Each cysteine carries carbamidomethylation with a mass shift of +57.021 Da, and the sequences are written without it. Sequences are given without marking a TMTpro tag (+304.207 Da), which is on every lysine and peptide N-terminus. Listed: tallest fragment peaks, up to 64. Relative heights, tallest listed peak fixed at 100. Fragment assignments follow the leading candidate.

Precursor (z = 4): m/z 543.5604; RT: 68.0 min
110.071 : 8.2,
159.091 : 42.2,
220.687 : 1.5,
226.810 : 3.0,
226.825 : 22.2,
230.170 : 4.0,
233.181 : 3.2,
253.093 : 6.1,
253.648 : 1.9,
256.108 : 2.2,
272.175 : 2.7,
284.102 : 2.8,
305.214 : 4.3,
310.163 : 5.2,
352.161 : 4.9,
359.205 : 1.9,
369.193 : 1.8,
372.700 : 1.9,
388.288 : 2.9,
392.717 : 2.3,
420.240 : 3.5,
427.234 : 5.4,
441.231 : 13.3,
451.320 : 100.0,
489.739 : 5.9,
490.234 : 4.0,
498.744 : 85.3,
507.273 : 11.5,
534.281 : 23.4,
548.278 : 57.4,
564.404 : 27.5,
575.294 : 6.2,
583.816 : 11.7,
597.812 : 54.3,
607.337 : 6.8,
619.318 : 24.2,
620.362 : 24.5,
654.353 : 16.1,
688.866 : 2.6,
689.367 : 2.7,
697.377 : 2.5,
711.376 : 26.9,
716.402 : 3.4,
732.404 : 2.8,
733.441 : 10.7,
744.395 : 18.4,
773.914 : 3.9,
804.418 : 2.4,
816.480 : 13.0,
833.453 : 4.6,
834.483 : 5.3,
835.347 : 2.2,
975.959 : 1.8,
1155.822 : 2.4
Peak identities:
imm(H) 110.071
imm(W) 159.091
internal HD 253.093
cleaved tag 305.214
internal HDV 352.161
b4^2 372.700
b5^2 441.231
y1 451.320
b6-H2O^2 489.739
b6-NH3^2 490.234
b6^2 498.744
b7^2 548.278
y2 564.404
b8^2 597.812
b3 607.337
b9^2 654.353
b10^2 711.376
a4 716.402
b4 744.395
b11^2 804.418
Assignment: TSNHHDVVLNWLK - 99%
Error: -0.9 ppm; Bonds covered: 10 of 12; Measured neutral mass: 2170.212 Da

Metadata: Peptides were produced with trypsin as the protease. The mass spectrometer was Orbitrap Fusion Lumos.